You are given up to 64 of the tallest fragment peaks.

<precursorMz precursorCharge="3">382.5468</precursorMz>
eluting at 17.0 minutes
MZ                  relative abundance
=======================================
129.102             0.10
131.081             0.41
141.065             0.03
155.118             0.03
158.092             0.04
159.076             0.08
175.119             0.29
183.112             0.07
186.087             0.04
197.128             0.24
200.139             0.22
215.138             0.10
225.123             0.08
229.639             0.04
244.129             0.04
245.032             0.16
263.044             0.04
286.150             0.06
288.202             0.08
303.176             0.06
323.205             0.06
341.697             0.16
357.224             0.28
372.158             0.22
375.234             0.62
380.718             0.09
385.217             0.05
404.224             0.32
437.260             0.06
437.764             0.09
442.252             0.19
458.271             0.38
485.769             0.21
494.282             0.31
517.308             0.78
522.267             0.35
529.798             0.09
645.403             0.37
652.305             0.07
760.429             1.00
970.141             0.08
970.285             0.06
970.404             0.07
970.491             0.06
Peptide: SANIDKLTQR (prob. 0.99)
Calculated monoisotopic mass: 1144.6200 Da
Share of listed intensity explained: 57%
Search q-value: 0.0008
Source protein: Uncharacterized protein (SS50377_12728, V6LRE1)
Location: 135-144
Organism: Spironucleus salmonicida
Observed mass: 1144.619 Da
Stretches of unproven order: none
Fragment assignments: a2 (131.081) | b2-H2O (141.065) | y1-NH3 (158.092) | b2 (159.076) | y1 (175.119) | internal AN (186.087) | internal LT-H2O (197.128) | internal LT (215.138) | internal DK (244.129) | y2-NH3 (286.150) | y2 (303.176) | y5^2 (323.205) | y6^2 (380.718) | y3 (404.224) | y7^2 (437.260) | y8-NH3^2 (485.769) | y8^2 (494.282) | y4 (517.308) | y9^2 (529.798) | y5 (645.403) | y6 (760.429)

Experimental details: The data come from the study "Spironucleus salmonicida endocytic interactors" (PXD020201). The sample originates from Spironucleus salmonicida. The study looks at the endocytic system of Giardia lamblia and related metamonads, including clathrin heavy chain (CHC) and light chain across lineages. For Spironucleus salmonicida, HA-tagged CHC interactors were identified by native (non-cross-linked) co-immunoprecipitation, with co-IPs from non-transgenic wild-type parasites as controls. Recorded for this sample: extract: native anti-HA co-immunoprecipitation eluate. Digestion was done with trypsin. Measurements were performed with Orbitrap Fusion Lumos as the instrument.